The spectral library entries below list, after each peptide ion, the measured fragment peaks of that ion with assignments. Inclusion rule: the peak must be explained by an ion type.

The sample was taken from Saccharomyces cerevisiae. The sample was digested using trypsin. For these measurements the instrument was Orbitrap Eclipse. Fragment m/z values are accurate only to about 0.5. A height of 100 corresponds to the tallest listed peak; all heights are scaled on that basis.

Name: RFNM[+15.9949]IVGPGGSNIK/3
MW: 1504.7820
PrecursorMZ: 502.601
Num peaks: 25
147.10 3 y1
242.16 7 y2-18
260.17 8 y2
336.74 79 y7^2
339.78 22 b5^2
365.20 100 y8^2
389.19 84 b6^2
417.68 63 b7^2
418.22 38 b3
565.37 10 b4
575.23 6 y6
660.35 6 b5-18
672.41 54 y7
673.43 19 y7 iso1
678.28 32 b5
679.42 15 b5 iso1
729.37 96 y8
730.40 33 y8 iso1
760.47 9 b6-17
777.43 54 b6
778.40 25 b6 iso1
828.49 15 y9
829.46 6 y9 iso1
834.42 40 b7
835.45 16 b7 iso1
Confidence in the match: 99%